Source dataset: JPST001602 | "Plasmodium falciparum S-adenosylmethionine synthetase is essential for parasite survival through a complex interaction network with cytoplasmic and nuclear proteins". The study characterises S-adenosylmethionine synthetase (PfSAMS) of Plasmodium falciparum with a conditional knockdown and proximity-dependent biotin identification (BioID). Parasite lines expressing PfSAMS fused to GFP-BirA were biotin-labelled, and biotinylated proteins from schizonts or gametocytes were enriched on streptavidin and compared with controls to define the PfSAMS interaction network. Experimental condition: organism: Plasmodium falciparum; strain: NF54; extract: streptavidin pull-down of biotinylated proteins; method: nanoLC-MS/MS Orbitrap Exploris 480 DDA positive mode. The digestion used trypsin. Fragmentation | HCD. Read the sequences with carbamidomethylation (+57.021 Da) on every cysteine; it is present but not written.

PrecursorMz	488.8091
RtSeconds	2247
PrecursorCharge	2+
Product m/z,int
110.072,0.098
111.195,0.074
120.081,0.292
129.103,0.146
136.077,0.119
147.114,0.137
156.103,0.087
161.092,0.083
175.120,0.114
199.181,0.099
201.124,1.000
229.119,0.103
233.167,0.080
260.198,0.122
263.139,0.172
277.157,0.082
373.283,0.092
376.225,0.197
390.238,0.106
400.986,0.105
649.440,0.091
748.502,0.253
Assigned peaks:
147.114: y1 +K
260.198: y2 +L
373.283: y3 +I
748.502: y6 +VYI
229.119: b2 +DI
129.103: y1-H2O
201.124: a2
263.139: int(VY)
277.157: int(YI)
376.225: int(IVY)
390.238: int(YII)
136.077: imm Y
Ranked matches:
* DIVYIILK (almost certain, 99%)
Modifications: none; Molecular formula: C48H81N9O12; Theoretical neutral mass: 975.6005 Da; Share of listed intensity explained: 69%; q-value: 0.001; Order not shown by the fragments: D1-I2, V3-I5